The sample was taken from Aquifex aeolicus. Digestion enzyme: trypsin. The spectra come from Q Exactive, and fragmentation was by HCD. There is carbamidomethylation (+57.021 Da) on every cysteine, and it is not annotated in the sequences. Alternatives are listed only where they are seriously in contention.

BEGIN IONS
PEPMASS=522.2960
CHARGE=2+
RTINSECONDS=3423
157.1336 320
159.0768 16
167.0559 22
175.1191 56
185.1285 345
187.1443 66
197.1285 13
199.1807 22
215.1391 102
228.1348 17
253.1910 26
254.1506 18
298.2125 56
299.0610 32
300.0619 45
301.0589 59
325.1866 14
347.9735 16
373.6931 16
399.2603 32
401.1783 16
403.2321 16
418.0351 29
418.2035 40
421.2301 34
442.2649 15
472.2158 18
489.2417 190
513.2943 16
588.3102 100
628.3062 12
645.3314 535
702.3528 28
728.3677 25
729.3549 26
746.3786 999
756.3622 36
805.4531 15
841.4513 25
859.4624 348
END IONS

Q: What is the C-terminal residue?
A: That is arginine (R).

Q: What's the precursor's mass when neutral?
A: 1042.577 Da. Working: subtract the proton mass 1.00728 from the m/z, then multiply by 2.

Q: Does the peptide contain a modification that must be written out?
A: No.

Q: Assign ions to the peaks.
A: y7 at 746.3786, y6 at 645.3314, y8 at 859.4624, b2 at 185.1285, a2 at 157.1336, y4 at 489.2417, int. IT at 215.1391, y5 at 588.3102, int. IT-28 at 187.1443, b3 at 298.2125, y1 at 175.1191, y3 at 418.2035, y8-18^2+ at 421.2301, b4 at 399.2603, y7-17 at 729.3549, y7-18 at 728.3677, y8-18 at 841.4513, y4-17 at 472.2158, int. GVA at 228.1348, p-18^2+ at 513.2943, y3-17 at 401.1783, y7^2+ at 373.6931, int. TG at 159.0768, int. IT-18 at 197.1285, y6-17 at 628.3062

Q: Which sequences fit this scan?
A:
1. ALITGVANER	very strong, 99%

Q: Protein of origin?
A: Enoyl-[acyl-carrier-protein] reductase [NADH] FabI (fabI, O67505), residues 9 to 18.

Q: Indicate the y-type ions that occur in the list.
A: y1, y3, y4, y5, y6, y7 and y8.